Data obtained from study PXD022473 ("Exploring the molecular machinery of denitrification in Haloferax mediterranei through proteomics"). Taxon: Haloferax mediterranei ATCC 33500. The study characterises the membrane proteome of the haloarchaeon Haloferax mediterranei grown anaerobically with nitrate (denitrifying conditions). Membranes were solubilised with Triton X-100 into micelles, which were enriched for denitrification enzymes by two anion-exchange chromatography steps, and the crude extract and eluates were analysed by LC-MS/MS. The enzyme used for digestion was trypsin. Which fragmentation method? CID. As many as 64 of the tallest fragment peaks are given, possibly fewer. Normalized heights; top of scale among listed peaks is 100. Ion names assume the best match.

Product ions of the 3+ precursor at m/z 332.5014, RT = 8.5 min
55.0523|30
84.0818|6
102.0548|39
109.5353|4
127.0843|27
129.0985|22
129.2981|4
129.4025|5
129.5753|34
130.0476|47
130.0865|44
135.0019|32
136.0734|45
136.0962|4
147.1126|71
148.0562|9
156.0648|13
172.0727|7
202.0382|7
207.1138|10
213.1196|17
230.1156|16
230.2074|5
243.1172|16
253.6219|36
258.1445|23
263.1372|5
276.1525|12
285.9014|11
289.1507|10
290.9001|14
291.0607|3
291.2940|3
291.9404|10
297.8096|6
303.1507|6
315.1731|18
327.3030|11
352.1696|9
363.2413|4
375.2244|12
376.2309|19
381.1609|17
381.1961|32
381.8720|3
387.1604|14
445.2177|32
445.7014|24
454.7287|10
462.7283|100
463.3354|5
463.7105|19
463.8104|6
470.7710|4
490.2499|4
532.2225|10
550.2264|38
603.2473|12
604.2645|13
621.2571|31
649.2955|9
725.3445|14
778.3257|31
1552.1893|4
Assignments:
m/z 147.1126: y1
m/z 276.1525: y2
m/z 375.2244: y3
m/z 490.2499: y4
m/z 381.1961: y6^2
m/z 462.7283: y7^2
m/z 253.6219: b4^2
m/z 621.2571: b5
m/z 130.0865: y1-NH3
m/z 258.1445: y2-H2O
m/z 129.5753: y2-H2O^2
m/z 603.2473: b5-H2O
m/z 207.1138: a2
m/z 387.1604: internal RDD
m/z 550.2264: internal YRDD
m/z 84.0818: imm. K-NH3
m/z 102.0548: imm. E
m/z 136.0734: imm. Y
Peptide: AYRDDVEK (almost certain)
Modifications: none
Calculated mass: 994.4720 Da
Mass error: +10.4 ppm